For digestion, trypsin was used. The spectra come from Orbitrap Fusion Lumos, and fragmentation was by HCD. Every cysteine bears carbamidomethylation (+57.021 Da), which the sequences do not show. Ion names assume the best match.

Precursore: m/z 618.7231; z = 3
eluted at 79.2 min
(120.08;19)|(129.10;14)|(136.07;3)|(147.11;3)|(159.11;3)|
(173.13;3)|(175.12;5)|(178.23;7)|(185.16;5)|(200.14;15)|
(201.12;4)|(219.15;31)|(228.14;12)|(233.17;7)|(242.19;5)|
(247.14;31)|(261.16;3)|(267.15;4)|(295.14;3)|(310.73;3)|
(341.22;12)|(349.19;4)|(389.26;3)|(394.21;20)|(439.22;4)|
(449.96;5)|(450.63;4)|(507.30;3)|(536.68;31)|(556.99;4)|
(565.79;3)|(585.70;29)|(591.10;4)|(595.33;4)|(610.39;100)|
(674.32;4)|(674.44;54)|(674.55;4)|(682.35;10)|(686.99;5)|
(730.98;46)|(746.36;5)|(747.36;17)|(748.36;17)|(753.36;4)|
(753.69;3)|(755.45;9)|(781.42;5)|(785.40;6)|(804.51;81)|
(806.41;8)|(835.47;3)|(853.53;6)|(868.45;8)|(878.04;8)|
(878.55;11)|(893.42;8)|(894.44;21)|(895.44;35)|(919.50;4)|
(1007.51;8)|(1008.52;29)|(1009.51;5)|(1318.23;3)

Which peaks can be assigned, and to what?
y(1) +R at 175.12; y(9) at 853.53; y(12) 2+ +PLR at 610.39; y(13) 2+ +K at 674.44; y(14) 2+ +L at 730.98; y(15) 2+ +F at 804.51; y(15) 3+ at 536.68; y(16) 2+ +F at 878.04; y(16) 3+ at 585.70; b(2) +VF at 247.14; b(3) +F at 394.21; b(4) +L at 507.30; a(2) at 219.15; int(GAV) at 228.14; int(FL-CO) at 233.17; int(LK) at 242.19; int(FL) at 261.16; int(FF-CO) at 267.15; int(FF) at 295.14; int(FLK) at 389.26; immonium F at 120.08; y(16) 2+ isotope at 878.55

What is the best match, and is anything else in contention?
1) VFFLKPLRPVALAGAVR (prob. 0.99)